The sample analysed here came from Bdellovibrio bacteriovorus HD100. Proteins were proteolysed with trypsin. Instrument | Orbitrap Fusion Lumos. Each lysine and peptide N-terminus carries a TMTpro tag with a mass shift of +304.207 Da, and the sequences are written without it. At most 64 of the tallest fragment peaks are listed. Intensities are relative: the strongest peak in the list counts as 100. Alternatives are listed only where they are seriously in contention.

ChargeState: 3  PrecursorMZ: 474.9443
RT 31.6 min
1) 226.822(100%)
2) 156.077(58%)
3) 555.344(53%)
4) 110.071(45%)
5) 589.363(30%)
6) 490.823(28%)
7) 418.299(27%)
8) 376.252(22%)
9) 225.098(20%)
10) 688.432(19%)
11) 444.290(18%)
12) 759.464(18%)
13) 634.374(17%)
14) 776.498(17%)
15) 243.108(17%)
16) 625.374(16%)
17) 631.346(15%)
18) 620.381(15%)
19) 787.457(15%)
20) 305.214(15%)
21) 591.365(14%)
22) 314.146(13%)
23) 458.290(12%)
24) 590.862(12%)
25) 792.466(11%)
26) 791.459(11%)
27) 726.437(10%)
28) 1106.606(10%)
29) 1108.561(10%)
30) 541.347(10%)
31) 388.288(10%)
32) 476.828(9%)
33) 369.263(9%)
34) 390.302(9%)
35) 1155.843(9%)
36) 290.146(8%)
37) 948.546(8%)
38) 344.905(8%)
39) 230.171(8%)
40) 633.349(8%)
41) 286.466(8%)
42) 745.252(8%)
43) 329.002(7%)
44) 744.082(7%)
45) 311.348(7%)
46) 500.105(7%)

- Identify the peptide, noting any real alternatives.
  KGSVEASH
P(correct): 99%

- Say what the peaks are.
  110.071 H immonium
156.077 y1
225.098 y2-H2O
243.108 y2
305.214 whole tag
314.146 y3
369.263 b1²⁺
490.823 b4²⁺
555.344 b5²⁺
590.862 b6²⁺
591.365 b6²⁺ 13C
625.374 b7-H2O²⁺
634.374 b7²⁺

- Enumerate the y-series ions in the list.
  y1, y2 and y3.

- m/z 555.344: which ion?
  That peak, m/z 555.344, is b5²⁺: the first 5 residues (KGSVE), charge 2+.

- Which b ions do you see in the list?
  b1, b4, b5, b6 and b7.

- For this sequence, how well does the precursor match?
  That is an error of -0.9 ppm, since the calculated m/z is 474.9447.